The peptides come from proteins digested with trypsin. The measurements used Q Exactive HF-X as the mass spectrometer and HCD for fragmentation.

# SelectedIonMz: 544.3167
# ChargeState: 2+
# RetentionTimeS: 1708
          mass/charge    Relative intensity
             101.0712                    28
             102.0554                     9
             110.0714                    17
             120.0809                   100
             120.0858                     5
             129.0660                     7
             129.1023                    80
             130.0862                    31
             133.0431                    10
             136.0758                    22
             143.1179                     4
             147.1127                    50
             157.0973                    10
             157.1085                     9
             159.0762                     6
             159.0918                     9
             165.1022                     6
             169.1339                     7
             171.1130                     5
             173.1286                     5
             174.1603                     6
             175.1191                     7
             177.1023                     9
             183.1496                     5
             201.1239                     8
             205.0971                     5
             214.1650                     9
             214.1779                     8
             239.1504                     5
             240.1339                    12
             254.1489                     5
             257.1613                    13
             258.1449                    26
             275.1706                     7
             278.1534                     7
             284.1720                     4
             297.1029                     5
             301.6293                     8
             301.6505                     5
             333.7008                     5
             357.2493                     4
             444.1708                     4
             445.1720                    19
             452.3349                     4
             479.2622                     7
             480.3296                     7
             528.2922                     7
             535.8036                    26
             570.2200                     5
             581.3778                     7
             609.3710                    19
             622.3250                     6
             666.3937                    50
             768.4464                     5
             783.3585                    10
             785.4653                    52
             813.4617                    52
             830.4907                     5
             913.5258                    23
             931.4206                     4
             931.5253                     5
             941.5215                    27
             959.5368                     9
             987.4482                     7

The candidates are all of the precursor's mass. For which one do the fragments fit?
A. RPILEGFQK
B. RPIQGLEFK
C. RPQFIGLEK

Answer: A
The number of matched b and y ions is 11 for A, 3 for B and 3 for C.

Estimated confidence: almost certain, 99%
Assignments: imm. Q = 101.07; imm. E = 102.06; imm. F = 120.08; y1-H2O = 129.10; y1-NH3 = 130.09; y1 = 147.11; int. GF-CO = 177.10; int. GF = 205.10; y4 2+ = 240.13; y2-H2O = 257.16; y2-NH3 = 258.14; y2 = 275.17; b6 2+ = 333.70; a4 = 452.33; y4 = 479.26; b4 = 480.33; parent-NH3 2+ = 535.80; a5 = 581.38; b5 = 609.37; b6 = 666.39; a7 = 785.47; b7 = 813.46; a8 = 913.53; y8 = 931.53; b8 = 941.52